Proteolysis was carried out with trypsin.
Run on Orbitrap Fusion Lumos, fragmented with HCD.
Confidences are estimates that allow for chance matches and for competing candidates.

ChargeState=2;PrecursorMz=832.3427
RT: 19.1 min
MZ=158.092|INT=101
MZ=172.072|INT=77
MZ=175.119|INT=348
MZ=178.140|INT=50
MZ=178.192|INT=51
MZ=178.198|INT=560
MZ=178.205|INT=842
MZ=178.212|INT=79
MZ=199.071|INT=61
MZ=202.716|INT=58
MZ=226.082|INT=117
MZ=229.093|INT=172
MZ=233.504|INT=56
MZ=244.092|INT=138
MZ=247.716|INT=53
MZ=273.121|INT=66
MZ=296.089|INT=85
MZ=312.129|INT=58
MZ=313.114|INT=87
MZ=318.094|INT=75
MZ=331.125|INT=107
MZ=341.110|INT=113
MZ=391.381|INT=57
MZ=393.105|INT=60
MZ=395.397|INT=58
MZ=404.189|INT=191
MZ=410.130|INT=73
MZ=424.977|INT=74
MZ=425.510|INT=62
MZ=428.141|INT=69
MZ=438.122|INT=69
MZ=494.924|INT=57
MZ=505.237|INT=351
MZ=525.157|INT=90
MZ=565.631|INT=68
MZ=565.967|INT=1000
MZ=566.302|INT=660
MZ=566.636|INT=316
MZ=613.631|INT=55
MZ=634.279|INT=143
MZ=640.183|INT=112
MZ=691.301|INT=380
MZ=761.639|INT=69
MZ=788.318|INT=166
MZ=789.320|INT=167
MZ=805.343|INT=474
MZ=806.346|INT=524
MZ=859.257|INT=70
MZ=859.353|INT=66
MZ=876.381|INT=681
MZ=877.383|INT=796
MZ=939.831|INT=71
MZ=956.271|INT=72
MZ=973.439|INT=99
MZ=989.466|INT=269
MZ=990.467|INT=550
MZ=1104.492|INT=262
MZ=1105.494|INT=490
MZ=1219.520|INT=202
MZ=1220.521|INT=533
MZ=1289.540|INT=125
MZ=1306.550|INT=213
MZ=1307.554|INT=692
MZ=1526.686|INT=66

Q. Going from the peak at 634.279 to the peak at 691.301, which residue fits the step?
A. gap=57.022; residue=glycine (G); residue mass=57.021

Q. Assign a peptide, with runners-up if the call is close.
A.
#1 GGNESDDLANGETGGDR [confident, 99%]

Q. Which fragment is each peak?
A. 158.092 -> y1-NH3, 175.119 -> y1, 229.093 -> b3, 273.121 -> y2-NH3, 313.114 -> int NES-H2O, 318.094 -> int SDD, 331.125 -> int NES, 341.110 -> b4-NH3, 404.189 -> y4, 428.141 -> b5-NH3, 505.237 -> y5, 634.279 -> y6, 691.301 -> y7, 805.343 -> y8, 876.381 -> y9, 989.466 -> y10, 1104.492 -> y11, 1219.520 -> y12, 1306.550 -> y13

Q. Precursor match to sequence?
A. Error -0.5 ppm vs. calculated m/z 832.3432.